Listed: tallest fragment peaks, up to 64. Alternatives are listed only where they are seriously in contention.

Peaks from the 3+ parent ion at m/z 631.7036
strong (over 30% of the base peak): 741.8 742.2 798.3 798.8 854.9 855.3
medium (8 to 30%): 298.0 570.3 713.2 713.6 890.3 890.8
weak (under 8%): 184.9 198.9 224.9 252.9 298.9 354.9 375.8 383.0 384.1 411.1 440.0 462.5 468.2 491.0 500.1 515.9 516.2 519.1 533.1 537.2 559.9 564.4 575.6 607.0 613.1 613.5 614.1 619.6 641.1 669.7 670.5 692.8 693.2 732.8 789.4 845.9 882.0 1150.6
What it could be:
#1 IALIGSGMIGGTLAHLAGLK (near certain)
Modified residues: none
Cleavages seen: 7 of 19
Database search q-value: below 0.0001
Protein match: Malate dehydrogenase (mdh, B5ZSS0)
Position in protein: 6-25
Measured neutral mass: 1892.089 Da
Order not shown by the fragments: G7-L13, A14-K20
Identified fragments: {"y7^2+": 354.9, "y14^2+": 669.7, "y15^2+": 713.2, "y16^2+": 741.8, "y17^2+": 798.3, "y18^2+": 855.3, "y18^3+": 570.3, "y19^2+": 890.8, "b2": 184.9, "b3": 298.0, "b4": 411.1, "y16-18^2+": 732.8, "a4": 383.0}

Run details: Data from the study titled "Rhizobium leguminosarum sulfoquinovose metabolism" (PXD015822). organism=Rhizobium cf. leguminosarum. Sample details: material: whole cell lysate; treatment: sulfoquinovose. The sample was digested using trypsin. Spectra were recorded on LTQ Orbitrap Elite using CID fragmentation. Fragment masses are of low resolution, good to about 0.5 m/z.